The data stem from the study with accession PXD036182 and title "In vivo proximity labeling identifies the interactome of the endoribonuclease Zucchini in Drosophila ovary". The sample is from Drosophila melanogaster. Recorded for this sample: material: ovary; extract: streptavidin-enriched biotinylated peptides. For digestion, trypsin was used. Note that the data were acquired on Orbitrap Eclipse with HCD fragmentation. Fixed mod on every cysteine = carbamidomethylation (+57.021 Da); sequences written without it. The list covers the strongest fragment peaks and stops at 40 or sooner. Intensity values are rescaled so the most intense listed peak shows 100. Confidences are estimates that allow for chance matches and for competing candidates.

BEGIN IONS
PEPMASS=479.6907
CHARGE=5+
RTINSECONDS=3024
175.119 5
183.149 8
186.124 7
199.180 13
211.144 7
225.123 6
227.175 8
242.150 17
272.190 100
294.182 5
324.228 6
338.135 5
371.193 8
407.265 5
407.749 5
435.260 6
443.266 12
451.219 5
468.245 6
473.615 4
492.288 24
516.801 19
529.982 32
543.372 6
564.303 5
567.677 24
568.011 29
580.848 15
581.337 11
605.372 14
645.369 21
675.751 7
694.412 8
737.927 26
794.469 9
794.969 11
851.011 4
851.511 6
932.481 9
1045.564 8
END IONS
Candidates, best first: {"LQEPLLLLGKEKFAGVDIRVR": "very strong"}
Formula: C110H188N30O29
Calculated monoisotopic mass: 2393.4159 Da
Bonds covered: 14 of 20
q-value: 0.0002
Protein match: Small ribosomal subunit protein uS9 (RpS16, Q9W237)
Position in protein: 53-73
Organism: Drosophila melanogaster
Peaks accounted for:
175.119	y_1
183.149	int(PL-CO)
186.124	int(GK)
199.180	int(LL-CO)
211.144	int(PL)
225.123	b_2-NH3
227.175	int(LL)
242.150	b_2
272.190	y_4 2+
324.228	int(PLL)
371.193	b_3
407.749	y_7 2+
443.266	y_8 2+
451.219	b_4-NH3
468.245	b_4
492.288	y_13 3+
516.801	y_9 2+
529.982	y_14 3+
543.372	y_4
564.303	b_5-NH3
567.677	y_15 3+
568.011	y_15 3+ 13C
580.848	y_10 2+
605.372	y_16 3+
645.369	y_11 2+
694.412	b_6
737.927	y_13 2+
794.469	y_14 2+
794.969	y_14 2+ 13C
851.011	y_15 2+
851.511	y_15 2+ 13C